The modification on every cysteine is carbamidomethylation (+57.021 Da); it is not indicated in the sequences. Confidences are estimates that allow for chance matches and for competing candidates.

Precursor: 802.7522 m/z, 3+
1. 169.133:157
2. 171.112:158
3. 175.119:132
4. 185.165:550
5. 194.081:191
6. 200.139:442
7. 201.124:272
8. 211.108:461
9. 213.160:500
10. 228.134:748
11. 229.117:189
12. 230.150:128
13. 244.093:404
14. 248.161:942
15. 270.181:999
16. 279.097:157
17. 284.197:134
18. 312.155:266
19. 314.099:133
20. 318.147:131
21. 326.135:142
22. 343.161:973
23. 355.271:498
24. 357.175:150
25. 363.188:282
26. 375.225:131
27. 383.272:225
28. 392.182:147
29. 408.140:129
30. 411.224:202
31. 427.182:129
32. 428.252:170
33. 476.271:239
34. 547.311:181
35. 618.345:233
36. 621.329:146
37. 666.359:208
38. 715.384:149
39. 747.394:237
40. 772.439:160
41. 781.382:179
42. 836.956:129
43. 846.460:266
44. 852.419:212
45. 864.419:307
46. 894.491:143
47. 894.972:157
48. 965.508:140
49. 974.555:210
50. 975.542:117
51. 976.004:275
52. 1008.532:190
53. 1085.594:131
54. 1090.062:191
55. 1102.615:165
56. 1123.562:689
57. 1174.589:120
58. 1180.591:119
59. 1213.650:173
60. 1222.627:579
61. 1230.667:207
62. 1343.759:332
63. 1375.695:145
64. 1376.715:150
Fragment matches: 248.161: y2, 363.188: y3, 476.271: y4, 547.311: y5, 618.345: y6, 747.394: y7, 846.460: y8, 974.555: y9, 1102.615: y10, 1230.667: y11, 1343.759: y12, 772.439: y14++, 836.956: y15++, 976.004: y17++, 1090.062: y19++, 228.134: b2, 343.161: b3, 230.150: y2-H2O, 1085.594: y10-NH3, 1213.650: y11-NH3, 211.108: b2-NH3, 326.135: b3-NH3, 200.139: a2, 201.124: int SI, 229.117: int DL, 244.093: int QD, 279.097: int YD, 357.175: int QDL, 392.182: int DLY, 408.140: int YDE, 428.252: int KVEA
Putative peptide: VQDLYDESILQQKVEAALDTK [0.99]
Mods: none | Formula: C105H172N26O38 | Theoretical neutral mass: 2405.2326 Da | Explained intensity: 52% | Bond coverage: 16 of 20 | Stretches of unproven order: V1-Q2, Y5-D6, S8-I9, T20-K21

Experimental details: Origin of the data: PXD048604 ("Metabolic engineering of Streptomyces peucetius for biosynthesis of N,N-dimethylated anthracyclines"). Sampled organism(s): Streptomyces peucetius subsp. caesius. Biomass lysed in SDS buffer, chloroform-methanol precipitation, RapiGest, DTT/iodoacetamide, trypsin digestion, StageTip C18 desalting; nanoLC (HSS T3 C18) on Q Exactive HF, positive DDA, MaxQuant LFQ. Peptides were produced with trypsin as the protease. Measured on Q Exactive HF (HCD).